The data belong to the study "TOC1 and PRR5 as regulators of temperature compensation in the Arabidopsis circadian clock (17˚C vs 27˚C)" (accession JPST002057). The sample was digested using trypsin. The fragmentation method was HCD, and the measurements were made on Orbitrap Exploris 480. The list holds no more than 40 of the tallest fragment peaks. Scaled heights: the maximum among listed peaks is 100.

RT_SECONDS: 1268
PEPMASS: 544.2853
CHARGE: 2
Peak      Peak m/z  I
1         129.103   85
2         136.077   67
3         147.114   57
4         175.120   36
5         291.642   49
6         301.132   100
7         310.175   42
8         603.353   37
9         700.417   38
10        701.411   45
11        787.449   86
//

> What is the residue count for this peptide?
It has 9 residues.

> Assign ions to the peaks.
147.114: y1
310.175: y2
603.353: y5
700.417: y6
787.449: y7
301.132: b2
291.642: b5++
129.103: y1-H2O
136.077: imm Y

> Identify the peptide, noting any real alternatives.
HYSPPPVYK (high)

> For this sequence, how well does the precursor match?
Calculated m/z: 544.2822; error: +5.7 ppm.

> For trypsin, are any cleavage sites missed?
Zero.

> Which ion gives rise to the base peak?
m/z 301.132 is b2: the first 2 residues (HY), charge 1+.

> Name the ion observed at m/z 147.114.
m/z 147.114 represents y1, namely the last residue (K), charge 1+.